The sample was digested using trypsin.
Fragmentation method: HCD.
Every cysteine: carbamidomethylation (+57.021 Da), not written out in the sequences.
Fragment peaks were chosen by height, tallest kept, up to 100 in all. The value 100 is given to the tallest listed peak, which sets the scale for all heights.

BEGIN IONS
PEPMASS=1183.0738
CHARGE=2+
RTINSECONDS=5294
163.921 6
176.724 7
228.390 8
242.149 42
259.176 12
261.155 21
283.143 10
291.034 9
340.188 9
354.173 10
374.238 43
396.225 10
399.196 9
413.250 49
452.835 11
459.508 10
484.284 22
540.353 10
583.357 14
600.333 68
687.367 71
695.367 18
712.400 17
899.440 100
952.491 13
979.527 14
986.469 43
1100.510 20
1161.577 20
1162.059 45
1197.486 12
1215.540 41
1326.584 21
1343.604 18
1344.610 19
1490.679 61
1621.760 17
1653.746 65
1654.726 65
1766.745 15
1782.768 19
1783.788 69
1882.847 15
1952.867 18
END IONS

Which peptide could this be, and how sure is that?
{"(+43.01)-IQKAVEYFQDNSPDSPELNK": "85%", "IQK(+43.01)AVEYFQDNSPDSPELNK": "15%"}

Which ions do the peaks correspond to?
  261.155 y2
  340.188 int PEL
  374.238 y3
  396.225 b3-NH3
  413.250 b3
  484.284 b4
  583.357 b5
  600.333 y5
  687.367 y6
  695.367 b6-NH3
  712.400 b6
  899.440 y8
  986.469 y9
  1100.510 y10
  1215.540 y11
  1326.584 y12-NH3
  1343.604 y12
  1344.610 y12 13C
  1490.679 y13
  1653.746 y14
  1782.768 y15
  1952.867 y17